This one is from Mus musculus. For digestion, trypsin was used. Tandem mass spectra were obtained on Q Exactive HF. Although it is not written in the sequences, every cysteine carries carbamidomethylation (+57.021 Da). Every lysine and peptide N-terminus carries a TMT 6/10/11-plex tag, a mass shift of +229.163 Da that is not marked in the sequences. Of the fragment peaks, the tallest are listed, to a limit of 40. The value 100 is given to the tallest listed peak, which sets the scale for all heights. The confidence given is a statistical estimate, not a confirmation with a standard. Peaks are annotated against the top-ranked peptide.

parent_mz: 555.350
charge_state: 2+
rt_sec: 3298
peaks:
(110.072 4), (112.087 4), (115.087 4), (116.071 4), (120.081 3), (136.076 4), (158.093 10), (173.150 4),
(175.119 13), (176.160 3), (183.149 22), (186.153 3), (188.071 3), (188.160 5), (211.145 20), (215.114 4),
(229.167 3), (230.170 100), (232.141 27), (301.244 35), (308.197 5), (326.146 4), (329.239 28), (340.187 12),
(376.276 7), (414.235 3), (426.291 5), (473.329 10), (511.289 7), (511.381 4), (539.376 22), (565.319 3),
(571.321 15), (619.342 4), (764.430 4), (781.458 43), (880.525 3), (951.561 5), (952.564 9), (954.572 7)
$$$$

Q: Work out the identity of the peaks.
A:
y1+ 175.119
y2+ 232.141
y5+ 571.321
y7+ 781.458
b1+ 329.239
b2+ 426.291
b3+ 539.376
y1-NH3+ 158.093
y2-NH3+ 215.114
y7-NH3+ 764.430
a1+ 301.244
a3+ 511.381
internal PL-CO 183.149
internal PL 211.145
internal PLP 308.197
internal PIE 340.187
imm R-NH3 112.087
whole tag 230.170

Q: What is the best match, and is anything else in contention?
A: VPLPIEGR
Match confidence: high

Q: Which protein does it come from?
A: Alpha-sarcoglycan (Sgca, P82350), residues 185 to 192.